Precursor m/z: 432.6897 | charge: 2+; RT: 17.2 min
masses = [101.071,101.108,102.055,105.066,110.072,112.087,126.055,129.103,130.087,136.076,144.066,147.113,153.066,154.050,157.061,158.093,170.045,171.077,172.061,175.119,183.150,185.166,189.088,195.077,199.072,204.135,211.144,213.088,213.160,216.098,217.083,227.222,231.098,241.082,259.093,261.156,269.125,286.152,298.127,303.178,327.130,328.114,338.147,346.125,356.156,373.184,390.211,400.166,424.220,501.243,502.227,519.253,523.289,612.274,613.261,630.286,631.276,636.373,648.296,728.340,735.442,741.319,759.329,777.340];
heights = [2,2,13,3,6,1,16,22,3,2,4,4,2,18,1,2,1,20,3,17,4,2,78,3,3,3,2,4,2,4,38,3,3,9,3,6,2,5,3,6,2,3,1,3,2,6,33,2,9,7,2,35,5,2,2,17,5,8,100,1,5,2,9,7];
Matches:
- SEEESQR - 0.99
PTMs: none
Elemental formula: C32H53N11O17
Calculated mass: 863.3621 Da
Share of listed intensity explained: 69%
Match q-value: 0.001
Stretches of unproven order: none
Fragment annotation: 101.071 imm Q | 102.055 imm E | 112.087 imm R-NH3 | 158.093 y1-NH3 | 175.119 y1 | 189.088 a2 | 199.072 b2-H2O | 216.098 int(SQ) | 217.083 b2 | 231.098 int(EE-CO) | 241.082 int(EE-H2O) | 259.093 int(EE) | 286.152 y2-NH3 | 303.178 y2 | 328.114 b3-H2O | 346.125 b3 | 373.184 y3-NH3 | 390.211 y3 | 501.243 y4-H2O | 502.227 y4-NH3 | 519.253 y4 | 630.286 y5-H2O | 631.276 y5-NH3 | 648.296 y5 | 759.329 y6-H2O | 777.340 y6
Another precursor seems to contribute: KVIVYGGK (2+), giving 147.113 y1 | 204.135 y2 | 261.156 y3 | 424.220 y4 | 523.289 y5 | 636.373 y6 | 735.442 y7

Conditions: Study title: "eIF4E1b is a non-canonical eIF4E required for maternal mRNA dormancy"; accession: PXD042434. Derived from Danio rerio. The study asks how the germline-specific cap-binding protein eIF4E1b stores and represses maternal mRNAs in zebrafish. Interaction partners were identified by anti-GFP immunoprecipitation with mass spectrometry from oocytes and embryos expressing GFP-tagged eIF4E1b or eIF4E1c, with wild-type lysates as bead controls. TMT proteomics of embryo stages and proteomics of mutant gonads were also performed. Protease for the digest: trypsin. Fragment ions were generated by HCD.